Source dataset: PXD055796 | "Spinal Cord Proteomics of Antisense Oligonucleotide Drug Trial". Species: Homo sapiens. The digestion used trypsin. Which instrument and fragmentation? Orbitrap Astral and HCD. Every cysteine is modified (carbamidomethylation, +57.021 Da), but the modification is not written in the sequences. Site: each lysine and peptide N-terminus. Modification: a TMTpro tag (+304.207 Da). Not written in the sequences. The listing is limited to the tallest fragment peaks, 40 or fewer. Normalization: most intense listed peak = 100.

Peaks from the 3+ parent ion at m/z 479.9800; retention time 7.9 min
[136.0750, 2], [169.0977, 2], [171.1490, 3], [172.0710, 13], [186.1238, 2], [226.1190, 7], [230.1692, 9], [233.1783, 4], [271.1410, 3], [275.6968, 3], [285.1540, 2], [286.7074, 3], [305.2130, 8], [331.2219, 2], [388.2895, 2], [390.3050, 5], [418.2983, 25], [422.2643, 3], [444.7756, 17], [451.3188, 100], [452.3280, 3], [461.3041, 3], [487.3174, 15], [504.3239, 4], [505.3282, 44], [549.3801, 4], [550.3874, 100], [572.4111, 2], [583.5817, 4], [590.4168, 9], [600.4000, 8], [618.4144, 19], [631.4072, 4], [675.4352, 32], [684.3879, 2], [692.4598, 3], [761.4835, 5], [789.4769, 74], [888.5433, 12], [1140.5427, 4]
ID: ISIGNVVK
Probability correct: 0.99
PTMs: only the fixed ones
Calculated mass: 1436.9212 Da
Share of listed intensity explained: 84%
Cleavages seen: 7 of 7
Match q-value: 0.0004
Protein match: Talin-1 (TLN1, Q9Y490)
Residues: 8-15
Organism: Homo sapiens
Observed mass: 1436.918 Da
Order taken from the database: none
Peak identities:
- 172.07: int GN
- 271.14: int GNV
- 275.70: y2 2+
- 285.15: int IGN
- 305.21: cleaved tag
- 390.31: a1
- 418.30: b1
- 451.32: y1
- 487.32: b2-H2O
- 505.33: b2
- 550.39: y2
- 590.42: a3
- 600.40: b3-H2O
- 618.41: b3
- 675.44: b4
- 761.48: a5
- 789.48: b5
- 888.54: b6